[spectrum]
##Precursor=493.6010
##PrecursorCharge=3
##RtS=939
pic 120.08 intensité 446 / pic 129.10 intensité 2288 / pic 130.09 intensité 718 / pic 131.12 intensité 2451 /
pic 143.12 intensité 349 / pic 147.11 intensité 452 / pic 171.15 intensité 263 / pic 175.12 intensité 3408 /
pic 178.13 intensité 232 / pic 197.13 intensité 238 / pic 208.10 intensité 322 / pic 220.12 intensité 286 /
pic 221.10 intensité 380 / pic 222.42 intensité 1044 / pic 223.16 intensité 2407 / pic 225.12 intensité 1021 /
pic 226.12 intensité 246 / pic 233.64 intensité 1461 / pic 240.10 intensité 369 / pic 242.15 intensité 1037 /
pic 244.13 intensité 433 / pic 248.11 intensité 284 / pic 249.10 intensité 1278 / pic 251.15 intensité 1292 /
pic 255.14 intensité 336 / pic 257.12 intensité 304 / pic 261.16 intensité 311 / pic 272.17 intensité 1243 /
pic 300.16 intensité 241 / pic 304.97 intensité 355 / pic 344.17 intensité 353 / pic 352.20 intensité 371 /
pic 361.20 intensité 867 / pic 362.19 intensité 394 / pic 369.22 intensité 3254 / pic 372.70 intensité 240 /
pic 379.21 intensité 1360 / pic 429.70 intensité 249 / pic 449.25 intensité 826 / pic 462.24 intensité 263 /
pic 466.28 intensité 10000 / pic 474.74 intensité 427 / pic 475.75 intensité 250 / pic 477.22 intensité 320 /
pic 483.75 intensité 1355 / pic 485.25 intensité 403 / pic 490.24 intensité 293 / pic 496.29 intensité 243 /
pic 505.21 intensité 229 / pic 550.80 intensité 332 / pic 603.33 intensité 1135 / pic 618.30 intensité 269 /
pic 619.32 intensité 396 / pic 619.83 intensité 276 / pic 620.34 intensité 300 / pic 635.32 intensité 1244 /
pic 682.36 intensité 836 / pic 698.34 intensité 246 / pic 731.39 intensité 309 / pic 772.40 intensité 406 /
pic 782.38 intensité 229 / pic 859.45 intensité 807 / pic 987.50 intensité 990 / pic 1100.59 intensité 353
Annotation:
175.12,y1
272.17,y2
369.22,y3
466.28,y4
233.64,y4^2+
603.33,y5
731.39,y6
859.45,y7
987.50,y8
1100.59,y9
550.80,y9^2+
619.32,y10^2+
242.15,b2
379.21,b3
620.34,b5
255.14,y2-NH3
352.20,y3-NH3
449.25,y4-NH3
225.12,b2-NH3
361.20,b3-H2O
223.16,int(HI-CO)
251.15,int(HI)
257.12,int(QQ)
Assignment: LQHIQQQHPPPR
ID confidence: confident, 99%
Modifications: none; Precursor mass error: -6.1 ppm; Share of listed intensity explained: 61%; Backbone bonds with an ion: 10 of 11; Species: Mus musculus; Precursor neutral mass: 1477.781 Da

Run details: The analysed material came from Mus musculus. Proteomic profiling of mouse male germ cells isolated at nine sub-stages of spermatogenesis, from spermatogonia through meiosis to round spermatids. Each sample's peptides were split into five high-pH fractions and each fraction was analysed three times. Conditions of this sample: material: male germ cells; fraction: fraction 3. Protein digestion was performed with trypsin. Recorded with HCD fragmentation (instrument: Q Exactive HF).